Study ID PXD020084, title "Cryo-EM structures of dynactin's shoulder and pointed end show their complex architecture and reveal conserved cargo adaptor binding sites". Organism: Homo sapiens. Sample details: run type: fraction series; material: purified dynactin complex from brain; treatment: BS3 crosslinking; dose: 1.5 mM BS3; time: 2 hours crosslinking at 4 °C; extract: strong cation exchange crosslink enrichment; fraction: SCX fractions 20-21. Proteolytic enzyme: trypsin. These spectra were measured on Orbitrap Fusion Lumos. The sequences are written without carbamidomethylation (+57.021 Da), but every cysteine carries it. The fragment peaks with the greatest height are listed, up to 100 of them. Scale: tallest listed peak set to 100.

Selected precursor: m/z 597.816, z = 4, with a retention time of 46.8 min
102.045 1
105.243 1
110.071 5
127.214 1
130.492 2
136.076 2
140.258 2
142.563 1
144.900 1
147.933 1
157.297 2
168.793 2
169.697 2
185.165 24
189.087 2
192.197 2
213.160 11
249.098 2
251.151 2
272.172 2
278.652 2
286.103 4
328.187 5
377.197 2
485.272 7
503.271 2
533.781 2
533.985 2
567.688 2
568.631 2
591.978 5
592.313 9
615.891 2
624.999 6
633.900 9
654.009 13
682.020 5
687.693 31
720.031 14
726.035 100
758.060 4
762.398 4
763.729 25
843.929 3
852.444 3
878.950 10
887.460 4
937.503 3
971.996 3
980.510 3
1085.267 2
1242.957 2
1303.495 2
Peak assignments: 272.17 is y2+, 485.27 is y8++, 887.46 is y15++, 591.98 is y15+++, 625.00 is y16+++, 980.51 is y17++, 654.01 is y17+++, 687.69 is y18+++, 726.04 is y19+++, 763.73 is y20+++, 213.16 is b2+, 328.19 is b3+, 878.95 is b17-H2O++, 185.17 is a2+, 189.09 is internal TS, 136.08 is immonium Y, 592.31 is y15+++ iso1
Plausible peptides:
1. VLDTSVAYVRGEENLAGWRPR: 90%
Chemical formula: C105H166N32O32
Bond coverage: 8 of 20
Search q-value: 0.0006
Protein match: Kinesin-like protein KIF1A (KIF1A, Q12756)
Position in protein: 1347-1367
Species: Homo sapiens
Observed mass: 2387.235 Da